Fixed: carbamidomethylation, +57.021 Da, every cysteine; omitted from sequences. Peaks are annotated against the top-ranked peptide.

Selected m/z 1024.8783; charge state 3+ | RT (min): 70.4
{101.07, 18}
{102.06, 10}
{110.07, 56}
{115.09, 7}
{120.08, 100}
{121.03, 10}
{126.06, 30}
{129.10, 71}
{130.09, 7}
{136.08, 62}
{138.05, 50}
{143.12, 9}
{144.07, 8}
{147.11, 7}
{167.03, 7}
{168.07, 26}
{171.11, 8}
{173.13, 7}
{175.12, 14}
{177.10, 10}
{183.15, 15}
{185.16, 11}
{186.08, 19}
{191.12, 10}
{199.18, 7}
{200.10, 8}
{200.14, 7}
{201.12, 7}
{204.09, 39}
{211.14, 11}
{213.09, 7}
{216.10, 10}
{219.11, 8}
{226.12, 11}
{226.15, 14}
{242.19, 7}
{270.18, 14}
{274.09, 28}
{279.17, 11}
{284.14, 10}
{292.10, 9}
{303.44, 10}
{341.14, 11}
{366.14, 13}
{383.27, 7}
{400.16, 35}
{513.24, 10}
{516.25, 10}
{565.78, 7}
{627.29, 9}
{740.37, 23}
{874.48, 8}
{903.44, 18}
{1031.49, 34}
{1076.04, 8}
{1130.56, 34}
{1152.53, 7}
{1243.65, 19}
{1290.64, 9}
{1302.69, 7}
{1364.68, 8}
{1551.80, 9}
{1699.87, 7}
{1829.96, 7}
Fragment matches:
120.08,imm F
136.08,imm Y
110.07,imm H
400.16,b(3)
1130.56,b(9)
1031.49,b(8)
740.37,b(6)
1243.65,b(10)
903.44,b(7)
101.07,imm Q
183.15,int LP-CO
279.17,y(2)
211.14,int LP
516.25,b(8)(2+)
284.14,int PW
513.24,b(4)
102.06,imm E
143.12,int LG-CO
627.29,b(5)
171.11,int LG
242.19,int LK
565.78,b(9)(2+)
Best match: DFHINLYQVLPWLKEKLQNEDLGFL
P(correct): 90%
Also possible: none
PTMs: none | Calculated mass: 3071.6120 Da | Error: +0.3 ppm | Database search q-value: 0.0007 | Precursor neutral mass: 3071.613 Da | Stretches of unproven order: D1-H3, P11-G23, F24-L25

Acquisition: Digest: trypsin. Measured on Q Exactive HF-X.